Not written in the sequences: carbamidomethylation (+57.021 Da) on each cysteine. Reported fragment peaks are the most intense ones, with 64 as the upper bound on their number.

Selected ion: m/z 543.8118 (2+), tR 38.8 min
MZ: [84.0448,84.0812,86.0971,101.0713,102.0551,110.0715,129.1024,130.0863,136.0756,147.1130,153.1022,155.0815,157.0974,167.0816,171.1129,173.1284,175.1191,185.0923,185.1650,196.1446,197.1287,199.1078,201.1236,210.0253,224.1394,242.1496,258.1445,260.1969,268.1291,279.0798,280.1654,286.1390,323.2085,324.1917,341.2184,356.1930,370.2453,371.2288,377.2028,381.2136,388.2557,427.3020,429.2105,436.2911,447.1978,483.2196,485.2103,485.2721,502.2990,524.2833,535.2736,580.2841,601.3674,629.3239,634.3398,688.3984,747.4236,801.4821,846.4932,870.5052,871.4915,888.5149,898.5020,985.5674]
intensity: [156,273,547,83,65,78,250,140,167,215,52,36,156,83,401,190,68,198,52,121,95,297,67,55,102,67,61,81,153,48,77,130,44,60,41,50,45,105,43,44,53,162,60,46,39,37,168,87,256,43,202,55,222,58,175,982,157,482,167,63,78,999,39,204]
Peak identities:
147.1130,y1
260.1969,y2
388.2557,y3
502.2990,y4
601.3674,y5
688.3984,y6
801.4821,y7
888.5149,y8
985.5674,y9
199.1078,b2
286.1390,b3
129.1024,y1-H2O
130.0863,y1-NH3
370.2453,y3-H2O
371.2288,y3-NH3
485.2721,y4-NH3
870.5052,y8-H2O
871.4915,y8-NH3
268.1291,b3-H2O
381.2136,b4-H2O
171.1129,a2
258.1445,a3
157.0974,int. PS-CO
167.0816,int. PS-H2O
173.1284,int. SL-CO
185.0923,int. PS
201.1236,int. SL
242.1496,int. QL
356.1930,int. NQL
429.2105,int. SVNQ
84.0448,imm. Q-NH3
84.0812,imm. K-NH3
86.0971,imm. L/I
101.0713,imm. Q
Proposed sequence: TPSLSVNQLK (very strong)
Precursor error: +0.9 ppm; Backbone bonds with an ion: 9 of 9; Measured neutral mass: 1085.609 Da; Order not fixed by the main ion series: none

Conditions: Organism(s): Schistosoma mansoni. Sample conditions: material: esophageal fragment; time: adult, 45 days after mouse infection. Protease for the digest: trypsin.